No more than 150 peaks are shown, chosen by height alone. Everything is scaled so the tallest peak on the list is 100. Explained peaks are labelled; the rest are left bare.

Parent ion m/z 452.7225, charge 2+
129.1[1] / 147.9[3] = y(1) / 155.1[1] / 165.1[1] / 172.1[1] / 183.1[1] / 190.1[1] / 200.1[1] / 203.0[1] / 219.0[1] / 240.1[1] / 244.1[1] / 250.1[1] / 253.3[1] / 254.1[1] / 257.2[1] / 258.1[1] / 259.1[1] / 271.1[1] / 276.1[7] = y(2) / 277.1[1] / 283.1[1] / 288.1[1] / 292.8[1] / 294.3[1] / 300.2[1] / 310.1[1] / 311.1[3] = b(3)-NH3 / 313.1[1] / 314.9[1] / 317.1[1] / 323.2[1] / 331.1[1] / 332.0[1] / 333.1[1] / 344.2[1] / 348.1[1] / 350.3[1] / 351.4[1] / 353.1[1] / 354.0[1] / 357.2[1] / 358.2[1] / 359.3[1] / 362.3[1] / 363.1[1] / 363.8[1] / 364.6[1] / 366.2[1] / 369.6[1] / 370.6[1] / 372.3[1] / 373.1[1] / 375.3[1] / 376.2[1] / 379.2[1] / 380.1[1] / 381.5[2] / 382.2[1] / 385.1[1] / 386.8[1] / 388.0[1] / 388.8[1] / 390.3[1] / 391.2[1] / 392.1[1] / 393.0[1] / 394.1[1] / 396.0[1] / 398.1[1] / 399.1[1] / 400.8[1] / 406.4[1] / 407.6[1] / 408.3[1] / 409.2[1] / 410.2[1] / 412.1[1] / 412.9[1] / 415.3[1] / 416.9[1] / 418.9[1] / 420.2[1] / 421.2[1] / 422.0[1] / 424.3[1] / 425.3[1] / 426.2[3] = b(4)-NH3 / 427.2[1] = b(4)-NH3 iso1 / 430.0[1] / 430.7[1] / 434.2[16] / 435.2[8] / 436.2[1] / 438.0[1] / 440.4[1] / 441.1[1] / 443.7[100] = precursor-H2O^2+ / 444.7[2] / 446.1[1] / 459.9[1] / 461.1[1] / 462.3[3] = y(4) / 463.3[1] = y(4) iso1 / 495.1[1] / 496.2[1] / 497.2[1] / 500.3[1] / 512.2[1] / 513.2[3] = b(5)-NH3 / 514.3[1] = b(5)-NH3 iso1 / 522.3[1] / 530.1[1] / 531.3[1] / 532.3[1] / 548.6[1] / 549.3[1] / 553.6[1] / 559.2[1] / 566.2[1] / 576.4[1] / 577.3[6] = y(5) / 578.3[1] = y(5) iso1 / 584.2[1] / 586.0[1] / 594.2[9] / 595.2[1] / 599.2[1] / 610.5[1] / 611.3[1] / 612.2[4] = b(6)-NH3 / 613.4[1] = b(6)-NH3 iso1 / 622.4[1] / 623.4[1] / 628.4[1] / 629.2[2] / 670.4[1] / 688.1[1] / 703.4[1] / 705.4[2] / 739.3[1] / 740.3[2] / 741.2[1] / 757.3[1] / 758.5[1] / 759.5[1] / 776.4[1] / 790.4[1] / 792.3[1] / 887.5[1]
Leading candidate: QAQDSVKE
Certainty: very high
Mods: none
Theoretical neutral mass: 903.4298 Da
Share of listed intensity explained: 58%
Bonds covered: 4 of 7
Neutral mass: 903.430 Da
Specificity: one end was not made by the enzyme

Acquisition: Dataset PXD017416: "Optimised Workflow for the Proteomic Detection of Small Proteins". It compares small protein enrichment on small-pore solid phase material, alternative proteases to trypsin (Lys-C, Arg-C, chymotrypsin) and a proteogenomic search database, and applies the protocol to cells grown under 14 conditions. Cells sonicated; optional small-protein enrichment on 8.5 nm pore styrene-divinylbenzene resin; TCEP/iodoacetamide; digestion with trypsin, Lys-C or Arg-C (RapiGest in main experiment); C18 tips; nanoLC C18 20 cm; top20 CID on Orbitrap Elite or top10 HCD on Q Exactive. Experimental condition: organism: Bacillus subtilis; strain: 168 trp+; material: cells; extract: Arg-C digest; method: LTQ Orbitrap Elite, CID. Proteins were proteolysed with trypsin. Precursors were fragmented using CID. Fragment tolerance: 0.5 m/z.